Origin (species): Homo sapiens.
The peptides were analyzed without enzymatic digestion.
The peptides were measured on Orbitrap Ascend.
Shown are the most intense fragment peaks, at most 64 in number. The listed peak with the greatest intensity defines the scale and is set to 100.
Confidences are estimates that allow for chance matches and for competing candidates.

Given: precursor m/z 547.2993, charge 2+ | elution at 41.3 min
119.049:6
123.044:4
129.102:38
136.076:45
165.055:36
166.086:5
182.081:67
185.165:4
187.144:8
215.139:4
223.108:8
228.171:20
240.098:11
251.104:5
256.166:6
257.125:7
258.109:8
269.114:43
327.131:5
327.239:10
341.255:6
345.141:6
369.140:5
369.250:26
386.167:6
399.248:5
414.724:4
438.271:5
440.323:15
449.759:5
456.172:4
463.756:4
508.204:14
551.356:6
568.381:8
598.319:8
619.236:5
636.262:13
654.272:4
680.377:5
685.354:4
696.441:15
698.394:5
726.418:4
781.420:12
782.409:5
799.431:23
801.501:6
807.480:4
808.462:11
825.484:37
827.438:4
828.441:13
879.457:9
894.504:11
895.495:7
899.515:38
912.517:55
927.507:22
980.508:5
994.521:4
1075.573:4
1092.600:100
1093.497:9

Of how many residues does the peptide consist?
Length: 9 residues.

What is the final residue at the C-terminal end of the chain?
Y (tyrosine).

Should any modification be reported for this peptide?
No, none to report.

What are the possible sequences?
- VKVIQQESY [high]

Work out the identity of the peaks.
136.076 imm. Y | 182.081 y(1) | 228.171 b(2) | 240.098 int. QE-H2O | 251.104 y(2)-H2O | 257.125 int. QQ | 258.109 int. QE | 269.114 y(2) | 327.131 int. QES-H2O | 327.239 b(3) | 341.255 int. KVI | 345.141 int. QES | 386.167 int. QQE | 440.323 b(4) | 508.204 y(4)-H2O | 551.356 b(5)-NH3 | 568.381 b(5) | 636.262 y(5)-H2O | 654.272 y(5) | 696.441 b(6) | 807.480 b(7)-H2O | 808.462 b(7)-NH3 | 825.484 b(7) | 894.504 b(8)-H2O | 895.495 b(8)-NH3 | 912.517 b(8) | 994.521 y(8)

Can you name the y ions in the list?
y1, y2, y5 and y8.